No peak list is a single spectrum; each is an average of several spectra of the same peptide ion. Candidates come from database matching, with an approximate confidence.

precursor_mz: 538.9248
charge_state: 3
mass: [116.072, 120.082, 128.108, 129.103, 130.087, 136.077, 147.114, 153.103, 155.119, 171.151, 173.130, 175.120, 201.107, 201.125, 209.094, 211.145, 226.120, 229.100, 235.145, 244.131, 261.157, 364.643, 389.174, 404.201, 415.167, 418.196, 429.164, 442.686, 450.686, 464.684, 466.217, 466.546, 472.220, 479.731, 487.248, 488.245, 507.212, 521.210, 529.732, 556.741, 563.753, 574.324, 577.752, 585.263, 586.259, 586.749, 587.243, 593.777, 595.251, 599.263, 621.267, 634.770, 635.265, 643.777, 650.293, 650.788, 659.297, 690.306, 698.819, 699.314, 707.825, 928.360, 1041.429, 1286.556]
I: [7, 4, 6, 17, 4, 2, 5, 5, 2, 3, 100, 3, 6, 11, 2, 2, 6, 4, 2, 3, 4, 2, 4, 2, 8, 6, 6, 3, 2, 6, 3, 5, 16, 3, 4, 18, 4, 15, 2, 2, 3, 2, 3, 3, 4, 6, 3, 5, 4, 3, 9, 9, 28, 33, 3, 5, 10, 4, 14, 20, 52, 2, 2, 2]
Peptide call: TVPMFNEALAELNK, carrying a potassium ion in place of a proton (+37.956 Da) at an undetermined site
P(correct): 99%
Protein match: Small ribosomal subunit protein uS2 (rpsB, P0A7V0) | Location: 46-59 | Organism: Escherichia coli
Annotation: 120.08 (Imm-F), 129.10 (y1-H2O+), 130.09 (y1-NH3+), 147.11 (y1+), 173.13 (a2+), 201.11 (internal PM-CO), 201.13 (b2+), 229.10 (internal PM), 244.13 (y2-NH3+), 261.16 (y2+), 472.22 (y12+++), 574.32 (y5+), 585.26 (y10-NH3++), 593.78 (y10++), 650.29 (y11-H2O++), 650.79 (y11-NH3++), 659.30 (y11++), 690.31 (b6+), 698.82 (y12-H2O++), 699.31 (y12-NH3++), 707.83 (y12++), 928.36 (b8+), 1041.43 (b9+)

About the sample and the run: The biological material was derived from Escherichia coli. Fragmentation method: HCD.